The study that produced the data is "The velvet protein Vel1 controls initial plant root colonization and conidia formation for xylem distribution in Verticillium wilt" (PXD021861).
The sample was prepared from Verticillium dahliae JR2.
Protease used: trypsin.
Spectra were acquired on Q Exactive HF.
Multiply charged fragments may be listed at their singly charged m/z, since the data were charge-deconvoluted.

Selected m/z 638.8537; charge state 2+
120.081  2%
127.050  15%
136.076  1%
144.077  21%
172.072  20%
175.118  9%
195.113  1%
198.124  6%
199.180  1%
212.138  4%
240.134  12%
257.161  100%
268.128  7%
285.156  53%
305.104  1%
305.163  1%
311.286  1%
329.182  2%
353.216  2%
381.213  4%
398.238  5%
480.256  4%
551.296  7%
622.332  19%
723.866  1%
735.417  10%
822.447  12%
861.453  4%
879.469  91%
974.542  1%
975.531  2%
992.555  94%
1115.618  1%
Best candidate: [Carbamidomethyl]-NLIGSLAASAFR
Confidence in the match: 0.70
Runners-up: none
Precursor neutral mass: 1275.693 Da
Labelled peaks: imm. F 120.081, a1 144.077, b1 172.072, y1 175.118, a2 257.161, b2-NH3 268.128, b2 285.156, y2-NH3 305.163, internal-GSLA 329.182, b3-NH3 381.213, b3 398.238, y4 480.256, y5 551.296, y6 622.332, y7 735.417, y8 822.447, y9-H2O 861.453, y9 879.469, y10-H2O 974.542, y10-NH3 975.531, y10 992.555